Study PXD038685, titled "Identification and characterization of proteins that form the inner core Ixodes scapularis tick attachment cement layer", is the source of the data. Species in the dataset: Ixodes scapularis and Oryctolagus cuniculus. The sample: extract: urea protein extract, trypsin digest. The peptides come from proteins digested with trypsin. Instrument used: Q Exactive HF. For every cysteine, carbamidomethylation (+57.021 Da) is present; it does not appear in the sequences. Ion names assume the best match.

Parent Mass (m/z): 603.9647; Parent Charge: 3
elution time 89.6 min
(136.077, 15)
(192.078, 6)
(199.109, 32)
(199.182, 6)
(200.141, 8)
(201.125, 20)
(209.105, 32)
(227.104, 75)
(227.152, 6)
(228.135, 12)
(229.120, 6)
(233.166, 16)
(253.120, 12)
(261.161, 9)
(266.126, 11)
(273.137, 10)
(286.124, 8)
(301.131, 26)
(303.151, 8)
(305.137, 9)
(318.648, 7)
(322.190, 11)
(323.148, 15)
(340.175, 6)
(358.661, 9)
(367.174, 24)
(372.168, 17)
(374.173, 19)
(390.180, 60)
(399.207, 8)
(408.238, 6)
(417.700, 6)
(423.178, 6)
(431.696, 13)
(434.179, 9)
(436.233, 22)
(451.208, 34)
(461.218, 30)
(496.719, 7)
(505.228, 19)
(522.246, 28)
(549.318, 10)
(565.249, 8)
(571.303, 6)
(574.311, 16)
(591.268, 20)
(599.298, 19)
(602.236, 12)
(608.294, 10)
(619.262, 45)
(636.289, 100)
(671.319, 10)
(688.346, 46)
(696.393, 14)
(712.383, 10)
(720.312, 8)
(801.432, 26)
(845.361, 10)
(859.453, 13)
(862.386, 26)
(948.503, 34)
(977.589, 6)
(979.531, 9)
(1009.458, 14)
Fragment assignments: y2+ (253.120), y3+ (390.180), y4+ (461.218), y6+ (688.346), y7+ (801.432), y8+ (948.503), b3+ (323.148), b4+ (451.208), b5+ (522.246), b6+ (636.289), b6++ (318.648), b7++ (367.174), b8+ (862.386), b8++ (431.696), b9+ (1009.458), b9++ (505.228), y3-H2O+ (372.168), y6-NH3+ (671.319), b3-H2O+ (305.137), b4-NH3+ (434.179), b6-NH3+ (619.262), b7-NH3++ (358.661), b8-NH3+ (845.361), b9-NH3++ (496.719), a6+ (608.294), int. PE-CO (199.109), int. LN-CO (200.141), int. AH (209.105), int. PE (227.104), int. LN (228.135), int. FL-CO (233.166), int. FL (261.161), int. HQ (266.126), int. HY-CO (273.137), int. HY (301.131), int. LAH (322.190), int. PEF (374.173), int. NLAH (436.233), imm Y (136.077)
Top candidate: ANHQANPEFLNLAHYA, 98%
PTMs: none | Intensity explained: 79% | Neutral mass: 1808.872 Da | Peptide ends: one end was not made by the enzyme | Residues the ladder does not order: A1-H3, N11-L12, Y15-A16